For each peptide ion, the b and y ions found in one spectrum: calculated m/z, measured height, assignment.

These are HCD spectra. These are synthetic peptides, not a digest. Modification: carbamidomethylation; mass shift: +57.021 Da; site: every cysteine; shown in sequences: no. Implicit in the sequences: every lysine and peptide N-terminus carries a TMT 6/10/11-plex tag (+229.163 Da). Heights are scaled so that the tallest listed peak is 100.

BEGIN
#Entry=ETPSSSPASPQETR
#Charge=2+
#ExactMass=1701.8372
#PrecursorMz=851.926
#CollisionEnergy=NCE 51
Ion m/z | Relative (%) | assignment
175.1190 | 51 | y1
276.1666 | 49 | y2
359.2128 | 100 | b1
405.2092 | 4 | y3
460.2605 | 46 | b2
533.2678 | 2 | y4
557.3132 | 2 | b3
630.3206 | 17 | y5
644.3453 | 12 | b4
717.3526 | 5 | y6
731.3773 | 14 | b5
788.3897 | 5 | y7
818.4093 | 13 | b6
885.4424 | 9 | y8
972.4745 | 2 | y9
986.4992 | 1 | b8
1059.5065 | 2 | y10
1146.5386 | 2 | y11
1243.5913 | 3 | y12
END

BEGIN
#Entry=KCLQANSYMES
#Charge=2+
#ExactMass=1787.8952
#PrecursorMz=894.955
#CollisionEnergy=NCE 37
Ion m/z | Relative (%) | assignment
106.0499 | 3 | y1
235.0925 | 2 | y2
366.1329 | 3 | y3
530.3229 | 37 | b5²⁺
587.3444 | 100 | b6²⁺
587.4281 | 12 | b1
630.8604 | 78 | b7²⁺
712.3920 | 19 | b8²⁺
747.4587 | 7 | b2
777.9123 | 5 | b9²⁺
842.4336 | 3 | b10²⁺
860.5428 | 7 | b3
988.6014 | 11 | b4
1059.6385 | 5 | b5
1173.6814 | 8 | b6
1260.7135 | 4 | b7
1423.7767 | 1 | b8
END

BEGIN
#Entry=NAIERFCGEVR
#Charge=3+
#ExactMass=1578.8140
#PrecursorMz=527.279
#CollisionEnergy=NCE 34
Ion m/z | Relative (%) | assignment
175.1190 | 27 | y1
274.1874 | 66 | y2
310.6447 | 2 | y5²⁺
344.2131 | 5 | b1
384.1789 | 2 | y6²⁺
403.2299 | 1 | y3
407.2426 | 10 | b5²⁺
415.2502 | 18 | b2
460.2514 | 10 | y4
462.2294 | 11 | y7²⁺
528.3343 | 16 | b3
560.7922 | 4 | b7²⁺
589.3029 | 10 | b8²⁺
618.8113 | 6 | y10²⁺
620.2820 | 12 | y5
653.8242 | 100 | b9²⁺
657.3769 | 9 | b4
703.3584 | 14 | b10²⁺
767.3505 | 11 | y6
END

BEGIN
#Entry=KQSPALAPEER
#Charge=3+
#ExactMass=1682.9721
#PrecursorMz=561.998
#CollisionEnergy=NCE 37
Ion m/z | Relative (%) | assignment
175.1190 | 59 | y1
265.6321 | 3 | y4²⁺
294.2177 | 14 | b1²⁺
304.1616 | 90 | y2
358.2470 | 25 | b2²⁺
401.7630 | 55 | b3²⁺
433.2041 | 2 | y3
450.2894 | 4 | b4²⁺
485.8079 | 74 | b5²⁺
530.2569 | 27 | y4
542.3500 | 84 | b6²⁺
577.8685 | 100 | b7²⁺
587.4281 | 6 | b1
601.2940 | 21 | y5
626.3949 | 4 | b8²⁺
690.9162 | 44 | b9²⁺
714.3781 | 19 | y6
755.4375 | 14 | b10²⁺
785.4152 | 10 | y7
802.5187 | 5 | b3
882.4680 | 53 | y8
969.5000 | 16 | y9
970.6086 | 4 | b5
1083.6926 | 7 | b6
1097.5586 | 11 | y10
1154.7297 | 10 | b7
END

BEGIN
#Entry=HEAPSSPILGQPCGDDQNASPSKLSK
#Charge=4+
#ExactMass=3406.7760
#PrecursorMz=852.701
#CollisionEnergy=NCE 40
Ion m/z | Relative (%) | assignment
248.6395 | 4 | b2²⁺
284.1581 | 9 | b3²⁺
332.6844 | 7 | b4²⁺
367.2291 | 15 | b1
376.2004 | 3 | b5²⁺
376.2757 | 21 | y1
419.7165 | 17 | b6²⁺
463.3078 | 17 | y2
468.2429 | 6 | b7²⁺
496.2717 | 40 | b2
524.7849 | 12 | b8²⁺
559.3709 | 42 | y6²⁺
567.3088 | 100 | b3
576.3918 | 13 | y3
581.3269 | 2 | b9²⁺
602.8869 | 24 | y7²⁺
638.4055 | 14 | y8²⁺
664.3616 | 6 | b4
688.0262 | 6 | y15³⁺
695.4269 | 17 | y9²⁺
751.3936 | 12 | b5
759.4562 | 21 | y10²⁺
802.4086 | 8 | b13²⁺
816.9697 | 14 | y11²⁺
838.4257 | 49 | b6
874.4832 | 6 | y12²⁺
902.9939 | 21 | y13²⁺
983.0092 | 13 | y14²⁺
1014.5253 | 3 | y25³⁺
1031.5356 | 45 | y15²⁺
1048.5625 | 26 | b8
1117.7345 | 40 | y6
1124.0756 | 3 | y17²⁺
1161.6465 | 8 | b9
1204.7666 | 17 | y7
1218.6680 | 8 | b10
1275.8037 | 9 | y8
1346.7266 | 10 | b11
1389.8466 | 5 | y9
END

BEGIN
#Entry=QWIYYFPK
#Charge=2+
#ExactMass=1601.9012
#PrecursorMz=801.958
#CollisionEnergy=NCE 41
Ion m/z | Relative (%) | assignment
358.2288 | 87 | b1
376.2757 | 25 | y1
473.3285 | 100 | y2
544.3081 | 61 | b2
620.3969 | 19 | y3
657.3922 | 42 | b3
783.4603 | 8 | y4
820.4555 | 34 | b4
946.5236 | 7 | y5
983.5188 | 13 | b5
1059.6077 | 2 | y6
1130.5873 | 3 | b6
END

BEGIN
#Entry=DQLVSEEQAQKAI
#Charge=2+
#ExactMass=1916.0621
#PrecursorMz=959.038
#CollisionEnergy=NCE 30
Ion m/z | Relative (%) | assignment
345.1971 | 61 | b1
473.2557 | 42 | b2
560.3969 | 30 | y3
586.3398 | 62 | b3
685.4082 | 70 | b4
688.4555 | 19 | y4
759.4926 | 18 | y5
772.4402 | 14 | b5
857.9724 | 100 | b11²⁺
887.5512 | 17 | y6
893.4910 | 92 | b12²⁺
901.4828 | 18 | b6
1016.5938 | 16 | y7
1030.5254 | 16 | b7
1145.6364 | 7 | y8
1158.5840 | 10 | b8
1229.6211 | 9 | b9
1232.6685 | 35 | y9
1331.7368 | 15 | y10
1357.6797 | 7 | b10
1444.8209 | 7 | y11
1572.8794 | 8 | y12
END

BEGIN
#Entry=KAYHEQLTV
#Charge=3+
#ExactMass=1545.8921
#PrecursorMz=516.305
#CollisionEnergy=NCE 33
Ion m/z | Relative (%) | assignment
110.0706 | 6 | immonium H
118.0863 | 7 | y1
219.1339 | 41 | y2
329.7362 | 4 | b2²⁺
332.2180 | 3 | y3
411.2679 | 19 | b3²⁺
479.7974 | 56 | b4²⁺
544.3187 | 100 | b5²⁺
587.4281 | 1 | b1
608.3480 | 100 | b6²⁺
664.8900 | 19 | b7²⁺
715.4138 | 3 | b8²⁺
821.5286 | 3 | b3
END

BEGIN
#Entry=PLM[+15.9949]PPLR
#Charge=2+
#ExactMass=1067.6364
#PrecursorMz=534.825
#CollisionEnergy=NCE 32
Ion m/z | Relative (%) | assignment
175.1190 | 100 | y1
385.2558 | 2 | y3
440.3070 | 34 | b2
482.3085 | 51 | y4
587.3424 | 92 | b3
629.3439 | 8 | y5
742.4280 | 3 | y6
894.5320 | 14 | b6
END

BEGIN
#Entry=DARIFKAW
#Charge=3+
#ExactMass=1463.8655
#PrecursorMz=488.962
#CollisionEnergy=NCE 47
Ion m/z | Relative (%) | assignment
205.0972 | 25 | y1
276.1343 | 10 | y2
286.6713 | 28 | b3²⁺
343.2133 | 5 | b4²⁺
345.1971 | 100 | b1
416.2343 | 41 | b2
416.7476 | 3 | b5²⁺
525.3265 | 11 | y6²⁺
560.8451 | 31 | y7²⁺
572.3354 | 5 | b3
595.3765 | 3 | b6²⁺
633.3922 | 20 | y3
780.4606 | 26 | y4
832.4879 | 31 | b5
893.5446 | 10 | y5
END

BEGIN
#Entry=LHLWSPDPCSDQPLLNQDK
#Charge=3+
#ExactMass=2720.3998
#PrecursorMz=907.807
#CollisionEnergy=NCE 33
Ion m/z | Relative (%) | assignment
297.2023 | 2 | b3²⁺
310.1843 | 1 | y3²⁺
343.2543 | 14 | b1
367.2057 | 2 | y4²⁺
376.2757 | 72 | y1
390.2419 | 5 | b4²⁺
423.7478 | 3 | y5²⁺
433.7579 | 21 | b5²⁺
480.3132 | 39 | b2
482.2843 | 2 | b6²⁺
491.3027 | 44 | y2
528.8162 | 55 | y7²⁺
539.7978 | 30 | b7²⁺
588.3242 | 6 | b8²⁺
592.8455 | 2 | y8²⁺
593.3973 | 56 | b3
619.3613 | 42 | y3
668.3395 | 10 | b9²⁺
711.8555 | 4 | b10²⁺
733.4042 | 100 | y4
769.3690 | 39 | b11²⁺
779.4766 | 47 | b4
822.4167 | 11 | y12²⁺
833.3983 | 48 | b12²⁺
846.4882 | 55 | y5
866.5086 | 54 | b5
881.9246 | 8 | b13²⁺
928.4565 | 2 | y14²⁺
938.4667 | 5 | b14²⁺
959.5723 | 16 | y6
963.5613 | 1 | b6
1056.6251 | 76 | y7
1078.5883 | 62 | b7
1184.6836 | 4 | y8
1299.7106 | 4 | y9
1335.6718 | 2 | b9
1386.7427 | 3 | y10
1537.7307 | 5 | b11
1643.8260 | 1 | y12
1665.7893 | 5 | b12
END

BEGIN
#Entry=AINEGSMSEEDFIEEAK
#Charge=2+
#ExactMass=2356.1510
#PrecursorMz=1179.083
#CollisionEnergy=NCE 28
Ion m/z | Relative (%) | assignment
301.2073 | 50 | b1
376.2757 | 76 | y1
414.2914 | 74 | b2
447.3128 | 80 | y2
528.3343 | 25 | b3
576.3555 | 71 | y3
657.3769 | 66 | b4
705.3980 | 52 | y4
714.3984 | 21 | b5
801.4304 | 30 | b6
818.4821 | 20 | y5
932.4709 | 30 | b7
965.5505 | 100 | y6
1019.5029 | 14 | b8
1080.5775 | 24 | y7
1148.5455 | 33 | b9
1209.6200 | 18 | y8
1277.5881 | 22 | b10
1392.6150 | 59 | b11
1425.6947 | 16 | y10
1539.6835 | 13 | b12
1781.8101 | 15 | b14
END

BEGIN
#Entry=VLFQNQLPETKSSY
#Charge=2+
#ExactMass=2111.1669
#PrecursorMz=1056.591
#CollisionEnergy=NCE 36
Ion m/z | Relative (%) | assignment
329.2386 | 54 | b1
442.3227 | 44 | b2
589.3911 | 23 | b3
713.4031 | 10 | y4
717.4497 | 20 | b4
814.4508 | 19 | y5
831.4926 | 19 | b5
879.0217 | 7 | b11²⁺
922.5377 | 3 | b12²⁺
959.5512 | 39 | b6
966.0538 | 2 | b13²⁺
1040.5461 | 100 | y7
1072.6353 | 32 | b7
1153.6302 | 16 | y8
1281.6888 | 6 | y9
1298.7306 | 4 | b9
1395.7317 | 9 | y10
1523.7903 | 3 | y11
1670.8588 | 4 | y12
1783.9427 | 3 | y13
END